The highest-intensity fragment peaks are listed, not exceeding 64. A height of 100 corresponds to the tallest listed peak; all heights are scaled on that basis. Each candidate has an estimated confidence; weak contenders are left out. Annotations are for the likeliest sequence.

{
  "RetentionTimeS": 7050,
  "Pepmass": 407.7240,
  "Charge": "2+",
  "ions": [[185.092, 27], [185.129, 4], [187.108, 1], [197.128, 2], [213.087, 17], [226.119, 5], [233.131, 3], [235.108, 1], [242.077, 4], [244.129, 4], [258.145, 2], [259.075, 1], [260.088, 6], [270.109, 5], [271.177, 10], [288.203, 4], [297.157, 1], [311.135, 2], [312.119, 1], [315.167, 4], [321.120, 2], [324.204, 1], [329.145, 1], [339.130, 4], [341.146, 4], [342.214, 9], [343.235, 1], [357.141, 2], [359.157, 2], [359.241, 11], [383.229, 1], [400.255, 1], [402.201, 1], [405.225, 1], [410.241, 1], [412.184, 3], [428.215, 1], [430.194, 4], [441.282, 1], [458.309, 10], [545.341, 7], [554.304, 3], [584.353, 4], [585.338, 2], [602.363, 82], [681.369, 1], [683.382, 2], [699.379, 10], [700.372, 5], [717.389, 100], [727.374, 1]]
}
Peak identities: 717.389 y7, 602.363 y6, 185.092 a2, 213.087 b2, 359.241 y3, 699.379 y7-18, 458.309 y4, 271.177 y2-17, 342.214 y3-17, 545.341 y5, 260.088 internal DGS, 270.109 b3, 226.119 internal GSV-18, 315.167 internal GSVA, 288.203 y2, 244.129 internal GSV, 185.129 internal AL, 242.077 internal DGS-18, 339.130 b4-18, 584.353 y6-18, 258.145 internal SVA, 359.157 internal DGSV, 585.338 y6-17, 357.141 b4, 441.282 y4-17, 187.108 internal SV, 329.145 a4
Putative peptide: PDGSVALR (prob. 0.99)
Modified residues: none
Chemical formula: C34H59N11O12
Monoisotopic mass: 813.4345 Da
Mass error: -1.3 ppm
Backbone bonds with an ion: 6 of 7
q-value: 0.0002
Organism: Chlorobaculum tepidum
Observed mass: 813.433 Da
Residues the ladder does not order: L7-R8

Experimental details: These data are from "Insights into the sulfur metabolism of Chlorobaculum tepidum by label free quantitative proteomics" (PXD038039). Source organism: Chlorobaculum tepidum TLS. The sample: material: whole cell lysate; time: 40 hours post incubation. Digestion was done with trypsin. The technique used to fragment the peptides was HCD.